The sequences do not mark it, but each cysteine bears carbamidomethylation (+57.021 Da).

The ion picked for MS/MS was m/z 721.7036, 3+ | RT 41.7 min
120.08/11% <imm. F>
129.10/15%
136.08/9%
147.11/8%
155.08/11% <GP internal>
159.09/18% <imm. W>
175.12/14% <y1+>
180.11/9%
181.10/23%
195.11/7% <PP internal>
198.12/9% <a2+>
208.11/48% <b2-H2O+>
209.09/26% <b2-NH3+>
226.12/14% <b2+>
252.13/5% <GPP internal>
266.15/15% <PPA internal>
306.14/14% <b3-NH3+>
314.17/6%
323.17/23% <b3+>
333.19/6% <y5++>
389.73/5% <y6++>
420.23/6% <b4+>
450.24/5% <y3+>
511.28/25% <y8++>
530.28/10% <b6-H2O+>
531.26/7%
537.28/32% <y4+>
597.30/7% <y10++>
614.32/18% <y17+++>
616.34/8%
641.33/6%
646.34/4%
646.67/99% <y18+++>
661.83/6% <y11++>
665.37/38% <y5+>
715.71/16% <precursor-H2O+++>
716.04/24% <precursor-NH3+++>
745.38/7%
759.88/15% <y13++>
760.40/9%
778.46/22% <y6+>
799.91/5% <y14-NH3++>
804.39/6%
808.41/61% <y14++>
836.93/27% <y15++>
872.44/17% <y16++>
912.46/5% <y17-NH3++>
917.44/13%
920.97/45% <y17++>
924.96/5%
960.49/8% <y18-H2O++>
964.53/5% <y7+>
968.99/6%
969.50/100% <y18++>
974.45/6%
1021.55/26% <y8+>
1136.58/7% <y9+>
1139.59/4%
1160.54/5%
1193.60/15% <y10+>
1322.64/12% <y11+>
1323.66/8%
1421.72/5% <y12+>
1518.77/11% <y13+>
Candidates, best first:
* QPPPAGPPVEGDGWLKSFQR 99%
Modifications: none
Elemental formula: C99H147N27O28
Theoretical neutral mass: 2162.0909 Da
Bond coverage: 17 of 19
Neutral mass: 2162.089 Da
Order not shown by the fragments: Q1-P2, F18-Q19

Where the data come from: The sample: run type: standard. Fragmentation method: HCD. Sample: chemically synthesised peptides.